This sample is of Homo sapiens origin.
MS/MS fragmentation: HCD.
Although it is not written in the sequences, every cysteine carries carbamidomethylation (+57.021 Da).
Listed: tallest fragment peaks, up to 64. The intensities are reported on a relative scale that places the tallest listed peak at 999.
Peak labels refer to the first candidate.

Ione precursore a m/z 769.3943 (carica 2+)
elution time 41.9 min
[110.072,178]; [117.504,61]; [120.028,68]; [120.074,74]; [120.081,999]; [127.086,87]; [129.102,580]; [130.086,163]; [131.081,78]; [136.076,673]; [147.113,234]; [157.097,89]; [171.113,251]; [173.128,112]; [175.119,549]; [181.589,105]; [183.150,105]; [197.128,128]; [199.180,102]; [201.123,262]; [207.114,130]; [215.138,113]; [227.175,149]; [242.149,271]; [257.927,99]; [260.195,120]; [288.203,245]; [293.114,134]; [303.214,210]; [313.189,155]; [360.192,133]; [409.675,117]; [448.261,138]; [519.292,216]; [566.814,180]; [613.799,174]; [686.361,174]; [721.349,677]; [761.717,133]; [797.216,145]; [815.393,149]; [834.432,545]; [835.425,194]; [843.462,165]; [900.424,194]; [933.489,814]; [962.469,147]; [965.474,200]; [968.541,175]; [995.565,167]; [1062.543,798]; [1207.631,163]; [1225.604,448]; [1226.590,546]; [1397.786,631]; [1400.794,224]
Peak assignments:
y9	1062.54
y6	721.35
imm Y	136.08
y1	175.12
y7	834.43
y10	1225.60
b3	242.15
internal-LS	201.12
b2	171.11
y4	519.29
y2	303.21
b4	313.19
internal-YE	293.11
internal-LS-28	173.13
Rank 1: LGAAYEVLSDSEKR
Conf.: high, 99%
Alternative assignments: -
PTMs: none; Chemical formula: C66H108N18O24; Precursor error: -2.8 ppm; Backbone bonds with an ion: 9 of 13; Source protein: DnaJ homolog subfamily B member 11 (DNAJB11, Q9UBS4); Protein positions: 70-83; Protein's organism: Homo sapiens; Neutral mass: 1536.774 Da; Stretches of unproven order: L1-G2, E6-V7, S9-D10, S11-E12